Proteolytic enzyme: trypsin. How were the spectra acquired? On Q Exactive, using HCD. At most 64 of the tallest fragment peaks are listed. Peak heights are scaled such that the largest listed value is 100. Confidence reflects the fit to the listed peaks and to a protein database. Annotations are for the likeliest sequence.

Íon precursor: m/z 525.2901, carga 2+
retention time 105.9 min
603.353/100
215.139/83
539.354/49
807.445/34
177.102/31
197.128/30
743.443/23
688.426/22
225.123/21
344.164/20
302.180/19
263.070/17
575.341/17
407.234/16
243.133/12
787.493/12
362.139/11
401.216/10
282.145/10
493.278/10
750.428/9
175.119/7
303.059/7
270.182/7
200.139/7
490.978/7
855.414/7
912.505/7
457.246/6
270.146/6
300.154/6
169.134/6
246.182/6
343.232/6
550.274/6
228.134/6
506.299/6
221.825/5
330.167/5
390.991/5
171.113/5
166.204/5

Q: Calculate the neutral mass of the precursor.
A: The calculation (m/z − 1.00728) × 2 returns 1048.566 Da.

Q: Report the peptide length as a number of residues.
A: 9 residues.

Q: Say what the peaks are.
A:
- 407.234: y(3)
- 506.299: y(4)
- 603.353: y(5)
- 302.180: y(5)(2+)
- 750.428: y(6)
- 807.445: y(7)
- 243.133: b(2)
- 300.154: b(3)
- 343.232: y(3)-64
- 539.354: y(5)-64
- 270.182: y(5)-64(2+)
- 743.443: y(7)-64
- 225.123: b(2)-18
- 282.145: b(3)-18
- 215.139: a(2)
- 169.134: internal PV-28
- 171.113: internal IG
- 197.128: internal PV
- 344.164: internal PVM(+15.99)
- 401.216: internal GFPV
- 457.246: internal PVM(+15.99)L

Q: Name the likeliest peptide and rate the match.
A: EIGFPVM(+15.99)LK (99%)
Probably mixed in: M(+15.99)DVISELVK, 2+, precursor 525.28. Ions: y(2) 246.182, b(2) 263.070, b(3) 362.139, y(5) 575.341, y(6) 688.426, y(7) 787.493